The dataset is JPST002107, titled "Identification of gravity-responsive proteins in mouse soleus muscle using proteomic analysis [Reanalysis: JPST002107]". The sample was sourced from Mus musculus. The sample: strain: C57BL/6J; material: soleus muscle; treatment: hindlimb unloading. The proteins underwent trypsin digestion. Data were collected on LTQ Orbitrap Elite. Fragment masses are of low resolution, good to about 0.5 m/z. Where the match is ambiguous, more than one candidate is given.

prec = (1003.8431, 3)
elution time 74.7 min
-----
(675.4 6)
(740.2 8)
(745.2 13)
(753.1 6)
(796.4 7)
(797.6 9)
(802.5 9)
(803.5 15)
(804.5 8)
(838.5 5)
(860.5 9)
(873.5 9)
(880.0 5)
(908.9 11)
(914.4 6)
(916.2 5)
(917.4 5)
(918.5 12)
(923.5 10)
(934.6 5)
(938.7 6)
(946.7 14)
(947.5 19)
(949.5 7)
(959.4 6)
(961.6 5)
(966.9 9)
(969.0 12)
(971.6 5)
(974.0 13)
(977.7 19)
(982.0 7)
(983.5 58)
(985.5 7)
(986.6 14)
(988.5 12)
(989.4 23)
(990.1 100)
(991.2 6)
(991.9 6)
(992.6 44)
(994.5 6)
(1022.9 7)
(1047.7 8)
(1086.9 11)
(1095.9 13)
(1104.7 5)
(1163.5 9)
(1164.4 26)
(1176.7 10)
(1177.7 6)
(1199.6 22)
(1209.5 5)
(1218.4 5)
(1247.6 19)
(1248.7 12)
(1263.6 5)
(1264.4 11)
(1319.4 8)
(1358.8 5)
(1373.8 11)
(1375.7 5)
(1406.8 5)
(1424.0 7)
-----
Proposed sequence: K[+43.0058]ALQEAHQQTLDDLQAEEDKVNTLTK
Confidence: low, 60%
Runners-up: [+43.0058]-KALQEAHQQTLDDLQAEEDKVNTLTK [very low, 25%]; another sequence or form [very low, 15%]
Same sequence; the site is what is uncertain.
Peak identities (best match):
675.4: y6
745.2: y13(2+)
802.5: y14(2+)
803.5: y7
918.5: y8
923.5: y24(3+)
949.5: b8
966.9: y17(2+)
982.0: b17(2+)
1047.7: y9
1163.5: y20(2+)
1176.7: y10
1177.7: y10 isotope
1247.6: y11
1248.7: y11 isotope
1358.8: y12-17
1375.7: y12
1406.8: b12